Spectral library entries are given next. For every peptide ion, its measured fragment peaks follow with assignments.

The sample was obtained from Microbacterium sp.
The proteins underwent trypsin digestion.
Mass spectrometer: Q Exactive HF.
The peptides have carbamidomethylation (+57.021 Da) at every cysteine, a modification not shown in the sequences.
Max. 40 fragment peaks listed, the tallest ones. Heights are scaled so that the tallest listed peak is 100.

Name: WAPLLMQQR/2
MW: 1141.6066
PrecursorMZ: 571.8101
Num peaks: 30
84.045 5 imm Q-NH3
84.081 4
86.097 65 imm L/I
101.071 6 imm Q
110.071 13
120.081 37
129.103 7
130.065 51
132.080 5
158.096 41
159.091 33 imm W
170.060 7
175.119 21 y1+
183.149 94 int PL-CO
185.107 12
211.144 76 int PL
213.102 19
230.129 48 a2+
241.097 23
258.123 24 b2+
302.481 8
324.227 13 int PLL
431.234 13 y3+
443.252 6 y7++
562.276 56 y4+
675.362 100 y5+
788.445 56 y6+
868.466 5 y7-NH3+
885.496 97 y7+
956.540 6 y8+
Match confidence: 99%

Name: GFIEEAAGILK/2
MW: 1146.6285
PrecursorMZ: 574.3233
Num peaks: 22
84.045 6 imm E-H2O
84.082 10 imm K-NH3
86.097 100 imm L/I
101.072 4
120.081 24 imm F
129.103 11 y1-H2O+
136.076 5
147.114 9 y1+
157.134 4
175.120 4
177.103 26 a2+
205.098 16 b2+
212.715 6
243.135 6 int IE
260.198 5 y2+
302.523 5
430.308 5 y4+
501.339 4 y5+
572.384 4 y6+
701.422 7 y7+
830.468 16 y8+
943.558 4 y9+
Match confidence: 99%

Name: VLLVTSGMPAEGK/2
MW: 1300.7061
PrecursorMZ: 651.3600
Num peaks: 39
110.072 16
120.081 2
129.102 6 y1-H2O+
141.102 2 int PA-CO
169.096 2 int PA
173.128 3 int VT-CO
175.119 6
183.113 2 int VT-H2O
185.165 80 a2+
200.139 18
201.123 7 int VT
204.134 7 y2+
213.160 100 b2+
227.175 3 int LL
228.133 2
270.146 2
281.222 7
298.140 9 int PAE
303.177 7
315.166 2 y3-H2O+
326.243 31 b3+
333.178 3 y3+
373.173 2
397.316 3 a4+
425.313 2 b4+
428.249 2
483.251 3 y5-H2O+
501.267 46 y5+
632.302 2 y6+
689.332 12 y7+
776.361 16 y8+
844.429 8
859.401 3 y9-H2O+
877.407 50 y9+
906.386 3
945.484 2
976.480 20 y10+
1074.525 9
1089.552 13 y11+
Match confidence: 99%